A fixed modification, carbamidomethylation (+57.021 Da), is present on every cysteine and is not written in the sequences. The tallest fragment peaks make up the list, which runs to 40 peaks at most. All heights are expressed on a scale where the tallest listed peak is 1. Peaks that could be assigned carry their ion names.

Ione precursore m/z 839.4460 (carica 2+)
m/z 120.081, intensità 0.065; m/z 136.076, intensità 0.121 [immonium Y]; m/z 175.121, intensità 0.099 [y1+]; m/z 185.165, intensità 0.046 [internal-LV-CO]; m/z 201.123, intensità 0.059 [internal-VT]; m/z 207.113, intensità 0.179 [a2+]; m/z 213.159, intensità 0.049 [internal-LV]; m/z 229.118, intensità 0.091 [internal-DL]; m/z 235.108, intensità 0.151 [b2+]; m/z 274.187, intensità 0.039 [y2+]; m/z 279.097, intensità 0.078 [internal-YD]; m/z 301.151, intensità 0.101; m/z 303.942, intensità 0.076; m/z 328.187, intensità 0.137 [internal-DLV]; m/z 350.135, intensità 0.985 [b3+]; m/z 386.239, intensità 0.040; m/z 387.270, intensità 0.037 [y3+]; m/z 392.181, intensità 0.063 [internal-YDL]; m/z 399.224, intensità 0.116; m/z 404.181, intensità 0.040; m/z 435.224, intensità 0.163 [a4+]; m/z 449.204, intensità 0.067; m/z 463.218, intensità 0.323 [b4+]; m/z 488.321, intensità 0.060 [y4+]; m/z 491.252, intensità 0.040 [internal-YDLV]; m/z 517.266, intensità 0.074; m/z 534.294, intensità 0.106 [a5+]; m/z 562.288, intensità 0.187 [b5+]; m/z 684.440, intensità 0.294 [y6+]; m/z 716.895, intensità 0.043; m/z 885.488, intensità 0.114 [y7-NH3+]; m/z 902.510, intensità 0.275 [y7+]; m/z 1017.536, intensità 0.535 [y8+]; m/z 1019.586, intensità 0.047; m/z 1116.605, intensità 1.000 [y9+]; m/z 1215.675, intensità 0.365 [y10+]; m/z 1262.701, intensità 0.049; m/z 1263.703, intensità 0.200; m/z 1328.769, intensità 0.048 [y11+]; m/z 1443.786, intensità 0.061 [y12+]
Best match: AYDLVVDW[Dioxidation]PVTLVR
P(correct): 90%
Mods: dioxidation on W8 | Chemical formula: C78H120N18O23 | Calculated mass: 1676.8774 Da | Error: +0.0 ppm | Explained intensity: 86% | Cleavages seen: 11 of 13 | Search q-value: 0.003 | Organism: Mus musculus | Order not shown by the fragments: A1-Y2, P9-V10

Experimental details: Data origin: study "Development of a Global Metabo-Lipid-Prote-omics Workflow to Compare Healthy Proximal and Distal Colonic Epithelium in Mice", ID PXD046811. The sample was prepared from Mus musculus. The sample: genotype: wild type; health: healthy. The peptides come from proteins digested with trypsin. Spectra were acquired by HCD fragmentation; the instrument was Q Exactive HF-X.